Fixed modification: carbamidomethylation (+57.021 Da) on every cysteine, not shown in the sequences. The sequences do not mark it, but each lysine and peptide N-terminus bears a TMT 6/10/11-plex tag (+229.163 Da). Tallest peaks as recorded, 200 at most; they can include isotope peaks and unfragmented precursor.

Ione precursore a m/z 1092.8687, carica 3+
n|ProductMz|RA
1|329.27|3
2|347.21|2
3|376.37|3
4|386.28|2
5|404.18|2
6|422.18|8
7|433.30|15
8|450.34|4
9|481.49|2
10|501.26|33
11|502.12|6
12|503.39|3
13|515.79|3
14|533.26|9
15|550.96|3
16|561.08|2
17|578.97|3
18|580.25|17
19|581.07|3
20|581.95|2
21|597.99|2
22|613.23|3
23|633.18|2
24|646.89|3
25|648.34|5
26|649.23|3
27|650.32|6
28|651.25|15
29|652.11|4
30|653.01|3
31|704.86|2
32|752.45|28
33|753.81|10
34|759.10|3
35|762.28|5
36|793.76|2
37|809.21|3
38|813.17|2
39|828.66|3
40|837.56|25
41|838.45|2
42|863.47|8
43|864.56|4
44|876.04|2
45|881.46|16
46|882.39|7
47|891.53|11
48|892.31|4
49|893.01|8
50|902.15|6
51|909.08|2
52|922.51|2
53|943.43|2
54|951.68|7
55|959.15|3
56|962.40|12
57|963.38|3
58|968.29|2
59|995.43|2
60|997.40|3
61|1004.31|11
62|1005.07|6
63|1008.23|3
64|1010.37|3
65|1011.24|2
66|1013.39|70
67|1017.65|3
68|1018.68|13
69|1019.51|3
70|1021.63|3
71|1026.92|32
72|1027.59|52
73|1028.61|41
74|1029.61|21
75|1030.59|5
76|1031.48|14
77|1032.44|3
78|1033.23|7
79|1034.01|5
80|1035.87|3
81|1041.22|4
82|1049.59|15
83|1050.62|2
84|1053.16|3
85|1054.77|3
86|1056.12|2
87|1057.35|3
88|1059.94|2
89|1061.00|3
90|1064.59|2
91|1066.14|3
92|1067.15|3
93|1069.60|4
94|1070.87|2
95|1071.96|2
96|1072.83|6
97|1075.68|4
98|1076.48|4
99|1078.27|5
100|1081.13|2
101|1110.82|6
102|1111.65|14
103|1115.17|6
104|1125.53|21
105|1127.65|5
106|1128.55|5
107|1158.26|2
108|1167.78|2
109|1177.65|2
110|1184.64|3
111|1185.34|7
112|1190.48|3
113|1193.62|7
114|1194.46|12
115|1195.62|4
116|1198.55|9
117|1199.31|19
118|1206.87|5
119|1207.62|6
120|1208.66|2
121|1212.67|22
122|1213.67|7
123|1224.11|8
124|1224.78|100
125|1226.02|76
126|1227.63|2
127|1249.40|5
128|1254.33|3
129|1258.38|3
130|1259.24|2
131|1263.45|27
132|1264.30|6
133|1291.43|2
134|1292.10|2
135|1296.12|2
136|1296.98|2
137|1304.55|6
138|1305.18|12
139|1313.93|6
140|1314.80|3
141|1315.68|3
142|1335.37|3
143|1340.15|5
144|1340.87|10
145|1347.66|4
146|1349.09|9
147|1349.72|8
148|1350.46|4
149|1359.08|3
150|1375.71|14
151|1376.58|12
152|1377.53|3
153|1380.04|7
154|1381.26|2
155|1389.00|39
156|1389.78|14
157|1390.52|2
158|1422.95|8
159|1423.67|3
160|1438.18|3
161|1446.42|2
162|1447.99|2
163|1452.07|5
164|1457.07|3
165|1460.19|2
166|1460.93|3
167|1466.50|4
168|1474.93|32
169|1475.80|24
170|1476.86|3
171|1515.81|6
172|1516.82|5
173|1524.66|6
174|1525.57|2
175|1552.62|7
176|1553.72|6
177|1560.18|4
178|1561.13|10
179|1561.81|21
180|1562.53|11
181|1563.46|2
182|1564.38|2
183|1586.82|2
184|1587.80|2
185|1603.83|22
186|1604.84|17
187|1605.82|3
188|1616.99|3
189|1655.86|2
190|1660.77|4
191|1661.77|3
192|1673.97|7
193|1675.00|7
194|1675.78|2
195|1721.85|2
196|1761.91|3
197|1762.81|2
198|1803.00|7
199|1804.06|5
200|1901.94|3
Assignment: VGDFNEASYYVEGTD(-18.01)GHPVFETAFGK [likely]; else VGDFNEASYYVEGT(-18.01)DGHPVFETAFGK [long shot]
Organism: Paratrimastix pyriformis; Precursor neutral mass: 3275.584 Da
Peak labels for the first candidate: 376.37 y1 | 433.30 y2 | 580.25 y3 | 651.25 y4 | 752.45 y5 | 1127.65 y8 | 1224.78 y9 | 1515.81 y12 | 1616.99 y13 | 1673.97 y14 | 837.56 y14^2 | 1803.00 y15 | 1901.94 y16 | 1389.00 y23^2 | 1474.93 y25^2 | 329.27 b1 | 386.28 b2 | 501.26 b3 | 648.34 b4 | 891.53 b6 | 962.40 b7 | 1049.59 b8 | 1212.67 b9 | 1375.71 b10 | 1603.83 b12 | 1660.77 b13 | 1761.91 b14 | 1026.92 b17^2 | 1198.55 b20^2 | 1263.45 b21^2 | 1349.09 b23^2 | 1422.95 b24^2 | 1031.48 b8-H2O | 1194.46 b9-H2O | 881.46 y6 or b14^2 | 502.12 b3 isotope | 581.07 y3 isotope | 649.23 b4 isotope | 652.11 y4 isotope | 963.38 b7 isotope | 1032.44 b8-H2O isotope | 1050.62 b8 isotope | 1213.67 b9 isotope | 1376.58 b10 isotope | 1516.82 y12 isotope | 1604.84 b12 isotope | 1661.77 b13 isotope | 1675.00 y14 isotope | 1762.81 b14 isotope | 1804.06 y15 isotope

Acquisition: Sample origin: Paratrimastix pyriformis. The sample: material: cells; tmt channels: differential centrifugation subcellular fractions (LOPIT). Proteolysis: trypsin. These are CID spectra acquired on Orbitrap Fusion. The fragment scans are low resolution (about ±0.5 m/z).